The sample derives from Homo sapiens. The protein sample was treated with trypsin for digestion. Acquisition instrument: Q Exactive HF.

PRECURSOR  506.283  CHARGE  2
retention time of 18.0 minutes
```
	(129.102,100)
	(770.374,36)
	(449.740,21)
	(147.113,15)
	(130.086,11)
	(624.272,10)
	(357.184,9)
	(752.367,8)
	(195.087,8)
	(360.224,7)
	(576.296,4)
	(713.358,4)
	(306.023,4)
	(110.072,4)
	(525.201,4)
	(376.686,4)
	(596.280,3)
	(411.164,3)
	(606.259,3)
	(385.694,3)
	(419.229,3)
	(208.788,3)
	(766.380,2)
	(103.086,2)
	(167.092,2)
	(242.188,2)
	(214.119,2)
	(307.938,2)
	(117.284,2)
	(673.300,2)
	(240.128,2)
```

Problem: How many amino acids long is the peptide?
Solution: 9 residues long.

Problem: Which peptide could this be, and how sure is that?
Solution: LKGHTDNVK, probability 0.99

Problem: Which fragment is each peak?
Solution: 110.072 [immonium H], 129.102 [y1-H2O], 130.086 [y1-NH3], 147.113 [y1], 167.092 [int(GH-CO)], 195.087 [int(GH)], 214.119 [int(NV)], 242.188 [b2], 357.184 [y6++], 360.224 [y3], 376.686 [y7-H2O++], 385.694 [y7++], 411.164 [int(GHTD)], 449.740 [y8++], 576.296 [y5], 713.358 [y6], 752.367 [y7-H2O], 766.380 [b7], 770.374 [y7]

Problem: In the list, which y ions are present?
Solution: y1, y3, y5, y6, y7 and y8.

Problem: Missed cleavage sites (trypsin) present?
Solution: Yes, 1: after K2.